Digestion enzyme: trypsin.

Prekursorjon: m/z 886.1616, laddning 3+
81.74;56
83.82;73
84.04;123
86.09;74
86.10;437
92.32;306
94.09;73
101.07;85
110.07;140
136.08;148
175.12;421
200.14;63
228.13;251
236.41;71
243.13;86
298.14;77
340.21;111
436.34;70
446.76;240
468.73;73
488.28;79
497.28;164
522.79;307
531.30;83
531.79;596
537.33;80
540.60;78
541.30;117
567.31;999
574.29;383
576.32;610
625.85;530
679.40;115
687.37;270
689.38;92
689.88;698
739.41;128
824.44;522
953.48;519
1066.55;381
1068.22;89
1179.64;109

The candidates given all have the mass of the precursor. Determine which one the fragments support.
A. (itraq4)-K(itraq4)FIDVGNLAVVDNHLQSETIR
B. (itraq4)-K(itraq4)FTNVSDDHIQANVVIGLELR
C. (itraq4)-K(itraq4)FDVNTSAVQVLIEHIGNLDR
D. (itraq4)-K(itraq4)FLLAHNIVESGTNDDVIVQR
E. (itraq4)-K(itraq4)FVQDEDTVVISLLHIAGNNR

(itraq4)-K(itraq4)FDVNTSAVQVLIEHIGNLDR, option C.

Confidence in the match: 99%
Ions assigned: imm(E-H2O) (84.04); imm(L/I) (86.10); imm(Q) (101.07); imm(H) (110.07); y(1) (175.12); VQ-CO internal (200.14); VQ internal (228.13); IE internal (243.13); b(3)++ (340.21); b(5)++ (446.76); y(8)-NH3++ (468.73); b(6)-H2O++ (488.28); b(6)++ (497.28); b(7)-H2O++ (531.79); b(8)-H2O++ (567.31); y(5) (574.29); b(8)++ (576.32); b(9)++ (625.85); b(3) (679.40); y(6) (687.37); b(10)++ (689.88); b(11)++ (739.41); y(7) (824.44); y(8) (953.48); y(9) (1066.55); y(10) (1179.64)